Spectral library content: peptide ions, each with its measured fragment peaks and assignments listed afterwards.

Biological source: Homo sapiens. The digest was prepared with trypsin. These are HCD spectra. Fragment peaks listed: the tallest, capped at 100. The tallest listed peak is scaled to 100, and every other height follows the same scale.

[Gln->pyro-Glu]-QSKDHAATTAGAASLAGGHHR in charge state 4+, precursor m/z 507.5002
120.081 8
129.066 8 int. AG
129.102 56
130.086 11
136.076 36
143.118 40
145.097 8
147.113 11
155.082 10 b3-H2O 2+
157.108 7 y1-H2O
158.092 8 y1-NH3
171.113 8
173.128 13
175.119 84 y1
185.092 11
185.129 7 int. LA
200.103 16 int. AGA
212.103 7 int. TAG-H2O
226.119 7
230.113 13 int. TAG
238.119 7
254.150 9
256.130 9
258.144 14
268.129 10
269.125 10
276.132 29
282.144 12 y5 2+
290.130 28 b5 2+
301.187 8
311.171 14
311.650 9
312.178 24 y2
315.203 8
317.663 23 y6 2+
325.648 22 b6 2+
329.182 15 int. SLAG
343.198 10 int. AASL
347.169 8
359.193 10
361.167 16 b7 2+
382.208 8
402.685 18 b8-H2O 2+
409.231 45
417.720 15 y8 2+
442.190 7 b4
444.203 13
449.234 8 y3
453.209 9 b9-H2O 2+
453.239 19 y9 2+
456.725 7
457.228 7
487.283 13
492.286 9
492.964 7
498.293 9
498.790 10
500.621 7
500.956 11
501.291 37
501.624 43
517.267 18 y11 2+
518.301 7
526.243 11 b11 2+
537.325 17
551.257 11 a5
552.790 12 y12 2+
556.326 13
561.761 8 b12 2+
563.279 87 y5
565.321 8
579.251 30 b5
580.318 9
581.349 16
589.342 12
595.342 18
596.350 33
597.280 7 b13 2+
602.352 10
617.293 7 y6-NH3
622.296 7 a6
631.869 10
634.316 100 y6
650.288 18 b6
655.314 11
673.379 11
675.384 10
675.843 8
675.898 8
679.347 10
679.437 8
707.429 8
721.326 20 b7
742.375 7
747.400 26 y7
770.454 9
804.359 7 b8-H2O
834.433 39 y8
905.474 18 y9
1033.536 9 y11
Estimated probability: 0.99

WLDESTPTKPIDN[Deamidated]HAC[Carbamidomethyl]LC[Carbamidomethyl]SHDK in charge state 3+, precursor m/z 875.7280
187.086 5
199.108 11 int. TP
200.143 14
202.270 5
215.359 6
230.150 6 int. TK
240.405 5
255.149 45
259.095 5
272.175 100 a2
288.200 6
300.170 34 b2
322.187 8
327.202 57 int. PTK
358.161 7 int. LDE
371.723 7
398.168 27
415.196 15 b3
564.238 44 y9 2+
612.743 8 y10-H2O 2+
613.244 14 y10-NH3 2+
621.753 15 y10 2+
622.250 28
646.266 14 y5
652.366 9 int. PTKPID
727.993 9
731.384 10
753.781 9
759.349 15 y6
776.680 12
784.328 13 y13 2+
814.036 11
844.308 10
849.386 9
864.049 28
869.729 27 p-H2O 3+
870.052 37 p-NH3 3+
870.731 27
919.377 35 y7
920.362 12
938.914 14 y16-NH3 2+
941.914 28
947.428 41 y16 2+
957.557 15
962.823 10
990.422 53 y8
991.413 28
997.938 16 y17 2+
1041.463 16 y18 2+
1097.489 13 y19-NH3 2+
1106.455 9
1114.359 8
1127.465 51 y9
1155.020 11
1155.507 12
1163.522 45 y20 2+
1164.007 50
1199.564 10
1242.520 45 y10
1243.495 33
1357.531 10 y11
1384.689 10
1549.685 11
1567.659 34 y13
1568.665 40 y13 M+1
2394.751 10
2542.670 11
2586.551 11
2619.302 10
Estimated probability: 0.99